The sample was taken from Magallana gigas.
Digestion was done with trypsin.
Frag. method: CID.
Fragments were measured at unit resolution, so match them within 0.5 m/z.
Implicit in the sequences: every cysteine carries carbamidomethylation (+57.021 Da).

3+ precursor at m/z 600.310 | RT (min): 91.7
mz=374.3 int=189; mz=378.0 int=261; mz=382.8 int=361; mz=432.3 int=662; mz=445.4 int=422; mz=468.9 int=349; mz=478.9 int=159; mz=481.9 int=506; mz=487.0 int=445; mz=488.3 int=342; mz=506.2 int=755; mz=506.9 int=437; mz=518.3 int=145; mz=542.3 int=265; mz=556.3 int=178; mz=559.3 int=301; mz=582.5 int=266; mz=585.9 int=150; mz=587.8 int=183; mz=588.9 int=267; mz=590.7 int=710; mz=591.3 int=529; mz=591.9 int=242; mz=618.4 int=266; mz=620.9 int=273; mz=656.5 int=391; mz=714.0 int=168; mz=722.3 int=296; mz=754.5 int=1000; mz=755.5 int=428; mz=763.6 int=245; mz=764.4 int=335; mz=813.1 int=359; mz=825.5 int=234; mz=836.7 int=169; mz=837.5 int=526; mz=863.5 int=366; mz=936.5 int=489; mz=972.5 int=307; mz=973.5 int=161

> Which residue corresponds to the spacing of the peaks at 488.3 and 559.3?
Subtraction gives 71.0, which matches the residue mass of alanine (A) (71.0).

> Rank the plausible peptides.
HQALENAVVDYADVVR 99%

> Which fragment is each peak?
  488.3 y(4)
  559.3 y(5)
  722.3 y(6)
  837.5 y(7)
  936.5 y(8)
  468.9 y(8)++
  518.3 y(9)++
  764.4 b(7)
  382.8 b(7)++
  863.5 b(8)
  432.3 b(8)++
  481.9 b(9)++
  620.9 b(11)++
  656.5 b(12)++
  714.0 b(13)++
  763.6 b(14)++
  813.1 b(15)++
  542.3 y(5)-NH3

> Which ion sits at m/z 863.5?
m/z 863.5 represents b(8), namely the first 8 residues (HQALENAV), charge 1+.

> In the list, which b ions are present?
b7, b8, b9, b11, b12, b13, b14 and b15.

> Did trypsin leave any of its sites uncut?
There are none.